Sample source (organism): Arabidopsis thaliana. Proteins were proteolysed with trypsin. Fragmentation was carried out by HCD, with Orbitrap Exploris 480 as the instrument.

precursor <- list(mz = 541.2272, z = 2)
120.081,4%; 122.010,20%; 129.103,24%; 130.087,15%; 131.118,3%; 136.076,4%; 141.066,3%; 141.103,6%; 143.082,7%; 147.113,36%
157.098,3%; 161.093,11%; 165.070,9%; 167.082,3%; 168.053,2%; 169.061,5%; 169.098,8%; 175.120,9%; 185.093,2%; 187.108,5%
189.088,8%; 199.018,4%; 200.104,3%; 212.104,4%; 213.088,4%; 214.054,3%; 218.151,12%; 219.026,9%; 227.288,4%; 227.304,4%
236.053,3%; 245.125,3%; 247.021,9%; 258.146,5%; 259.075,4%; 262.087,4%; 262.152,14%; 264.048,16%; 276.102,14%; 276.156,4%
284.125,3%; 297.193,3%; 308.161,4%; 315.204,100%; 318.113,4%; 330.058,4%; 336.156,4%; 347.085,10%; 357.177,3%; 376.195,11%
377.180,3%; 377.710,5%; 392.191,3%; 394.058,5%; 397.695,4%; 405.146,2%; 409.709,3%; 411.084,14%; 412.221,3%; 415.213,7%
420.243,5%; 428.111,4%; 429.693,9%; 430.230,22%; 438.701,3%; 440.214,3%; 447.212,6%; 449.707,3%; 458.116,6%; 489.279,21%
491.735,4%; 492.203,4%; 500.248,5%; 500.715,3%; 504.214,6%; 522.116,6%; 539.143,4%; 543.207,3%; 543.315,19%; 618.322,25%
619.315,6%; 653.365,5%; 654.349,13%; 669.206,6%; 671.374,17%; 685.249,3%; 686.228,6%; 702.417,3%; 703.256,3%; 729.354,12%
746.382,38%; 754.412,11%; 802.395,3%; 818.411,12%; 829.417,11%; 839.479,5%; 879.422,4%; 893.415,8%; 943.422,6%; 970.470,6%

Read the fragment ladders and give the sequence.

Neutral precursor mass: 1080.440 Da, from m/z 541.2272 at charge 2+.

Here is the y series, read from the C-terminus and starting from water plus a proton (19.018):
y1 147.113: +128.095 = K
y2 218.151: +71.038 = A
y3 315.204: +97.053 = P
y4 430.230: +115.026 = D
y5 543.315: +113.085 = L/I
y6 671.374: +128.059 = Q
y7 818.411: +147.037 = M(+15.99)
The gap from the last y ion to the whole peptide (MH+) is 263.04, which corresponds to a gap that fits C(+45.99) + N (order open)

b ladder as read from the N-terminus, with a proton (1.007) as the base:
b2 264.048: +263.041 = a gap that fits C(+45.99) + N (order open)
b3 411.084: +147.036 = M(+15.99)
b4 539.143: +128.059 = Q

So far the sequence reads [263.041]M(ox)QLDPAK, with masses in place of the unread parts. L = Leu or Ile.

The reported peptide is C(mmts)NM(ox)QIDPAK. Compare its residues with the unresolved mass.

263.041 = C(mmts)N (calculated 263.040)
Total: 1080.440 Da calculated, 1080.440 Da from the precursor.

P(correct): 99%
Ions assigned: a1 at 122.010, y1-H2O at 129.103, y1-NH3 at 130.087, y1 at 147.113, y2 at 218.151, a2 at 236.053, b2-NH3 at 247.021, b2 at 264.048, internal DPA at 284.125, y3-H2O at 297.193, y3 at 315.204, b3-CH4SO at 347.085, internal QID at 357.177, y7-CH4SO++ at 377.710, b3-NH3 at 394.058, y7++ at 409.709, b3 at 411.084, y4-H2O at 412.221, y4 at 430.230, internal M(ox)QID at 504.214, b4-NH3 at 522.116, b4 at 539.143, y5 at 543.315, y6-H2O at 653.365, y6-NH3 at 654.349, y6 at 671.374, b6-CH4SO at 703.256, y7-CH4SO at 754.412, y7 at 818.411